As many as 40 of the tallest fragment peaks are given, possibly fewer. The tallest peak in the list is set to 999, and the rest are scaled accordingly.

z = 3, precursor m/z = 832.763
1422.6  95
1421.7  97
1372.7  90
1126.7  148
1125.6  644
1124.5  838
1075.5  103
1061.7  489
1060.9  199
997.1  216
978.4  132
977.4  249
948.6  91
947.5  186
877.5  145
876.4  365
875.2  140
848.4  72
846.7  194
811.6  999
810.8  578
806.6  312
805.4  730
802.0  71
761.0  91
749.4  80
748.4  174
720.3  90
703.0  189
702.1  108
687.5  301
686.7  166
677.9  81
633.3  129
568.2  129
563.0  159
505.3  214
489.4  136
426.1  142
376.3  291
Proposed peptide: [TMT6plex]-SQFQQEFPSLQAAGDQEK[TMT6plex]
Confidence: secure
Other candidates: none in contention
Mods: a TMT 6/10/11-plex tag on the N-terminus and a TMT 6/10/11-plex tag on K18 | Monoisotopic mass: 2495.2698 Da | Share of listed intensity explained: 66% | Bonds covered: 12 of 17 | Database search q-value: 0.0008 | Protein's organism: Homo sapiens | Neutral mass: 2495.267 Da | Cleavage: one end was not made by the enzyme | Order not fixed by the main ion series: S1-Q4, P8-L10
Peak labels: 376.3 y1; 505.3 y2; 633.3 y3; 748.4 y4; 805.4 y5; 876.4 y6; 947.5 y7; 1075.5 y8; 1372.7 y11; 686.7 y11²⁺; 720.3 b4; 848.4 b5; 977.4 b6; 489.4 b6²⁺; 1124.5 b7; 1421.7 b10; 810.8 b12²⁺; 846.7 b13²⁺; 875.2 b14²⁺; 1060.9 b17²⁺; 677.9 y11-H2O²⁺; 802.0 b12-H2O²⁺; 749.4 y4 iso1; 877.5 y6 iso1; 948.6 y7 iso1; 978.4 b6 iso1; 1125.6 b7 iso1; 1422.6 b10 iso1

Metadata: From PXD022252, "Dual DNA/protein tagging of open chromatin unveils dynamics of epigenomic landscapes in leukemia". The sample comes from Homo sapiens. Experimental condition: material: nuclear lysate; extract: streptavidin enrichment of biotin-tagged chromatin proteins. Digestion was done with trypsin. Acquired on LTQ Orbitrap with CID. The fragment scans are low resolution (about ±0.5 m/z).